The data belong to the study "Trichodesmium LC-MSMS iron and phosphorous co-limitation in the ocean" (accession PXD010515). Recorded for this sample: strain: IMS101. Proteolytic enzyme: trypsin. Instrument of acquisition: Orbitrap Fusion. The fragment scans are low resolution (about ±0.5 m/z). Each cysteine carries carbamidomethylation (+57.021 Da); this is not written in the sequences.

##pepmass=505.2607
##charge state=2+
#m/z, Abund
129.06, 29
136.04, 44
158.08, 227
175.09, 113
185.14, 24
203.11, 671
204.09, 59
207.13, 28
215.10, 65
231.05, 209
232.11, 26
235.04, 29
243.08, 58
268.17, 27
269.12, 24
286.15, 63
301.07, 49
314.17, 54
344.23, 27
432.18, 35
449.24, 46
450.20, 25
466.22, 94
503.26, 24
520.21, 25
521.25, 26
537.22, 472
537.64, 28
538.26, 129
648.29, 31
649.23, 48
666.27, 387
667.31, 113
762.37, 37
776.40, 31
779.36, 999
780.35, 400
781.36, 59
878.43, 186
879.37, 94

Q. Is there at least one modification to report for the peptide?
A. No, nothing to report.

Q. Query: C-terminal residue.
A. Arginine (R).

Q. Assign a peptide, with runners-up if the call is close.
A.
1) MVLEAYQR 0.99

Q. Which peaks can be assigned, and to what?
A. 175.09 -> y1+, 466.22 -> y3+, 537.22 -> y4+, 666.27 -> y5+, 779.36 -> y6+, 878.43 -> y7+, 231.05 -> b2+, 344.23 -> b3+, 158.08 -> y1-NH3+, 286.15 -> y2-NH3+, 449.24 -> y3-NH3+, 520.21 -> y4-NH3+, 648.29 -> y5-H2O+, 649.23 -> y5-NH3+, 762.37 -> y6-NH3+, 203.11 -> a2+, 136.04 -> Imm-Y, 667.31 -> y5+ iso1, 780.35 -> y6+ iso1, 879.37 -> y7+ iso1

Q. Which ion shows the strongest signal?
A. That's y6+ at m/z 779.36, in other words the last 6 residues (LEAYQR), charge 1+.

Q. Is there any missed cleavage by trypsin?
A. Missed sites: 0.

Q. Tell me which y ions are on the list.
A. y1, y3, y4, y5, y6 and y7.